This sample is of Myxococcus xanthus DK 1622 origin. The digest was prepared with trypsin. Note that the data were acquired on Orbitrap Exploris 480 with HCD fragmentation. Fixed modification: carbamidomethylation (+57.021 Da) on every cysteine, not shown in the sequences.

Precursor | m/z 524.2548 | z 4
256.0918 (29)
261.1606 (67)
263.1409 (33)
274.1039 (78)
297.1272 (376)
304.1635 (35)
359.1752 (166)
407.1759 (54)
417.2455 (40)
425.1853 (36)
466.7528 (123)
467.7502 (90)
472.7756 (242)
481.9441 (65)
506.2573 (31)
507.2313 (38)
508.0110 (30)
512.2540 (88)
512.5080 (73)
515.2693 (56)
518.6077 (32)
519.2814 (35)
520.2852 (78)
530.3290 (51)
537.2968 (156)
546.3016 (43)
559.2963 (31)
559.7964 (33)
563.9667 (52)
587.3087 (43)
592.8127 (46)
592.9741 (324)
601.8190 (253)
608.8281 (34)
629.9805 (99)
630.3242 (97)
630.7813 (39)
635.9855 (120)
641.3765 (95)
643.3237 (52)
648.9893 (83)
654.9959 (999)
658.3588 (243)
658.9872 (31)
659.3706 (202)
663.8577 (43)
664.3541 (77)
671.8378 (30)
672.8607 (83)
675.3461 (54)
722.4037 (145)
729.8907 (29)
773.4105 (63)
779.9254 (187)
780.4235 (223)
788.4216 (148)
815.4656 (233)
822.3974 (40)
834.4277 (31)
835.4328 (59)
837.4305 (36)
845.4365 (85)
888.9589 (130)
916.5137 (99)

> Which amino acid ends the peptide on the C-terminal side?
Residue: arginine (R).

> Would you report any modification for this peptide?
No, none to report.

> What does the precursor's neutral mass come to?
From (m/z − 1.00728) × 4 we get 2092.990 Da.

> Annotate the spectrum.
y18+++: 654.9959
y16+++: 592.9741
y11++: 601.8190
y12++: 658.3588
y9++: 472.7756
y14++ iso1: 780.4235
y14++: 779.9254
y10++: 537.2968
y13++: 722.4037
y16++: 888.9589
y17+++: 635.9855
y7+: 641.3765
y15++: 845.4365
y14+++: 520.2852
internal GES: 274.1039
y13+++: 481.9441
y15+++: 563.9667
y11-H2O++: 592.8127
internal GES-H2O: 256.0918

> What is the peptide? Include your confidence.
{"MGESMDKLEEFRPAGLAGR": "good, 90%"}

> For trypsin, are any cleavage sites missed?
1 skipped, after K7.

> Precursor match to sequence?
From the calculated m/z, 524.2581, an error of -6.3 ppm follows.